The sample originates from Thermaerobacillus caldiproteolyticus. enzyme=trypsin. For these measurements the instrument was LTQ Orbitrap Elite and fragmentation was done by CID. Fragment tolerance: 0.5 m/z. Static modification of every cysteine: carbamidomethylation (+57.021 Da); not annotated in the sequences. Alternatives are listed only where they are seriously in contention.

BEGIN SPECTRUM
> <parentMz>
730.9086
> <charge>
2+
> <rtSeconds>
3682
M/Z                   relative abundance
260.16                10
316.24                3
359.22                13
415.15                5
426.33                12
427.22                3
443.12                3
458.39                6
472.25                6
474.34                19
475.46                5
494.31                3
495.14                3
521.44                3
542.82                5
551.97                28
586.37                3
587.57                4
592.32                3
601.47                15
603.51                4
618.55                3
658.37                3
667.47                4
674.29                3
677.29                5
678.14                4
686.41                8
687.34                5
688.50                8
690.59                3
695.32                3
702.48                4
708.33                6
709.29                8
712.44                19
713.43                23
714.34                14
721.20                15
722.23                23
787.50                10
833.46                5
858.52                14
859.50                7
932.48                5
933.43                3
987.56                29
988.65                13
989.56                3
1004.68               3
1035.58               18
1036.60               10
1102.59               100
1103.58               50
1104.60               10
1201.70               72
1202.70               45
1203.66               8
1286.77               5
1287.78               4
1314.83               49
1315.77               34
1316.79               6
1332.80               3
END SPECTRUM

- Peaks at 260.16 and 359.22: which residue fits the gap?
  The residue matching the gap of 99.06 is valine (V), residue mass 99.07.

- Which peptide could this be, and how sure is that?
  GIVRPYTAEDVIK - very high, 99%

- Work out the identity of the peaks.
  260.16 (y(2)), 359.22 (y(3)), 474.34 (y(4)), 603.51 (y(5)), 1035.58 (y(9)), 702.48 (y(12)++), 426.33 (b(4)), 686.41 (b(6)), 787.50 (b(7)), 858.52 (b(8)), 987.56 (b(9)), 1102.59 (b(10)), 551.97 (b(10)++), 1201.70 (b(11)), 601.47 (b(11)++), 1314.83 (b(12)), 586.37 (y(5)-NH3), 1286.77 (a(12)), 722.23 (precursor-H2O++), 427.22 (b(4) isotope), 475.46 (y(4) isotope), 859.50 (b(8) isotope), 988.65 (b(9) isotope), 1036.60 (y(9) isotope), 1103.58 (b(10) isotope), 1202.70 (b(11) isotope), 1315.77 (b(12) isotope)

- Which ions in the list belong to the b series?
  b4, b6, b7, b8, b9, b10, b11 and b12.

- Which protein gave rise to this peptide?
  Isocitrate lyase (HNR31_001611, A0A7W0BYS1), residues 22 to 34.

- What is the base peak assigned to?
  At m/z 1102.59 the ion is b(10), which denotes the first 10 residues (GIVRPYTAED), charge 1+.